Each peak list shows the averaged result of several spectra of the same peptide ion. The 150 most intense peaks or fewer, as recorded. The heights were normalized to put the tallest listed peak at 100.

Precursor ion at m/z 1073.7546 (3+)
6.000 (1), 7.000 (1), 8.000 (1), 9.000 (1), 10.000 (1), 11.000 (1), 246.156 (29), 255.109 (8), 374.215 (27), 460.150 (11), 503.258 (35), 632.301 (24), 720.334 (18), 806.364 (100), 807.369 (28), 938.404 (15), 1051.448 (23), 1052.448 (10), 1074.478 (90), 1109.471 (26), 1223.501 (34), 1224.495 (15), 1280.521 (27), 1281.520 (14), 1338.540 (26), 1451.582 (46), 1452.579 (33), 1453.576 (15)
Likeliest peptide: NASNDGSEGM(ox)LGAGTGM(ox)DANGGN(deam)GNMSSEEQAR - 70%; else NASNDGSEGM(ox)LGAGTGM(ox)DANGGNGN(deam)MSSEEQAR - 10%; else something unlisted - 20%
The doubt is over which residue is modified.
Protein's organism: Escherichia coli
What each peak is (first sequence): 246.156 y2; 255.109 b3-H2O; 374.215 y3; 503.258 y4; 632.301 y5; 806.364 y7; 807.369 y7 M+1; 1051.448 y9; 1052.448 y9 M+1; 1223.501 y11; 1224.495 y11 M+1; 1280.521 y12; 1281.520 y12 M+1; 1451.582 y14; 1452.579 y14 M+1; 1453.576 y14 M+2

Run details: The material is from Escherichia coli. The fragmentation method was HCD.